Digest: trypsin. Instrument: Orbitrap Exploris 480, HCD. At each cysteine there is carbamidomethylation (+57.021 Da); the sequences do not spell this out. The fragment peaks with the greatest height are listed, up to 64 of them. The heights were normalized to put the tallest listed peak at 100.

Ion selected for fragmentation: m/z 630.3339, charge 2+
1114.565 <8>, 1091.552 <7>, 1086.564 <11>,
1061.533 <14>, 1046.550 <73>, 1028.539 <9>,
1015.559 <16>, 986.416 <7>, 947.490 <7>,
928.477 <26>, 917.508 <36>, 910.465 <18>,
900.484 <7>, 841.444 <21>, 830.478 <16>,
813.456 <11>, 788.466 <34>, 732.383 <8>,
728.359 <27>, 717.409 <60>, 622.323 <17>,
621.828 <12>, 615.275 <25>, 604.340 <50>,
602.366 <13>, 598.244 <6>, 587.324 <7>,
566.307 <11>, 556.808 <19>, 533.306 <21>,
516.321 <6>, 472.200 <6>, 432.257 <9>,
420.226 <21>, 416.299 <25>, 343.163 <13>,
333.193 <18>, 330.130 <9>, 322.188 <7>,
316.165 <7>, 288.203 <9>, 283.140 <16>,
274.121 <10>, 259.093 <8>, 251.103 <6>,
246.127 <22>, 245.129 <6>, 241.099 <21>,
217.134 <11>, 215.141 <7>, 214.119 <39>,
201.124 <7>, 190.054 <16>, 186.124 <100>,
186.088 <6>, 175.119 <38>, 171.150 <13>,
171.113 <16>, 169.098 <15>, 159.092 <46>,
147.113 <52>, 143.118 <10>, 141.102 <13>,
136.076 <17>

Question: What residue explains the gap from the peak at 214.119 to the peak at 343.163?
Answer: The interval measures 129.044 and matches glutamate (E), residue mass 129.043.

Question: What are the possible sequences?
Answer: NVEEAIATGTVR - 0.99

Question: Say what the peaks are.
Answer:
186.124: a2
1046.550: y10
604.340: y6
214.119: b2
175.119: y1
917.508: y9
788.466: y8
533.306: y5
343.163: b3
330.130: int(EEA)
1028.539: y10-H2O
432.257: y4
900.484: y9-NH3
472.200: b4

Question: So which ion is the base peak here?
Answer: m/z 186.124 corresponds to a2, i.e. the first 2 residues (NV), charge 1+, minus CO.